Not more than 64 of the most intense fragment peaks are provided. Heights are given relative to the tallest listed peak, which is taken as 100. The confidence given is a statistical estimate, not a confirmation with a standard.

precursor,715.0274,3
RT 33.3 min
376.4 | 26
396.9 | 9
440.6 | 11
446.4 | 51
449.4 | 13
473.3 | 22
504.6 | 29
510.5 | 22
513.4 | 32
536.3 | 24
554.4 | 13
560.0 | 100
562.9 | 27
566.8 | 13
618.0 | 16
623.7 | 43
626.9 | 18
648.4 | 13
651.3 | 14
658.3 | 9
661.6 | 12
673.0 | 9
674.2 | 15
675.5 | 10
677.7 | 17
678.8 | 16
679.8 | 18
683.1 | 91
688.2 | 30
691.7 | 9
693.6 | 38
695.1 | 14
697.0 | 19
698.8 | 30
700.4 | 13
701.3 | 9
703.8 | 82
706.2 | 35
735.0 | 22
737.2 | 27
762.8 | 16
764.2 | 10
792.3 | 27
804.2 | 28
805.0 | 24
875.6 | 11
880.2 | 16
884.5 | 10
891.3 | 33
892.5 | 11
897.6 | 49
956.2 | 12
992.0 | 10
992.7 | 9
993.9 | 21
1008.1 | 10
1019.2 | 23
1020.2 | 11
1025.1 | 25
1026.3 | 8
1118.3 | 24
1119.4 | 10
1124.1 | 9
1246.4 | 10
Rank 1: (+229.16)-M(+15.99)VTSAGVQVQC(+57.02)NSC(+57.02)K(+229.16) - very strong, 99%
Mods: a TMT 6/10/11-plex tag on the N-terminus, oxidation on M1, carbamidomethylation on C11, carbamidomethylation on C14 and a TMT 6/10/11-plex tag on K15 | Formula: C81[13C]8H153N23[15N]2O29S3 | Precursor mass error: -1.6 ppm | Cleavages seen: 7 of 14 | From protein: Zinc finger MYM-type protein 4 (ZMYM4, Q5VZL5) | Taxon: Homo sapiens
Fragment ions: 446.4 b7++; 513.4 y6++; 536.3 y2; 560.0 b9++; 562.9 y7++; 623.7 b10++; 626.9 y8++; 703.8 b11++; 737.2 y4; 792.3 b6; 804.2 b13++; 880.2 y5-NH3; 891.3 b7; 897.6 y5; 1118.3 b9; 1119.4 b9 isotope; 1246.4 b10

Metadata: Sample source (organism): Homo sapiens. Conditions of this sample: run type: fraction series; material: hiPSC-derived pancreatic endocrine cells and adult pancreatic islets (mixed in TMT pool); extract: basic pH reversed-phase peptide fraction. Digestion enzyme: trypsin. Instrument = Orbitrap Fusion; fragmentation = CID. Low-resolution MS/MS; allow 0.5 m/z on fragment masses.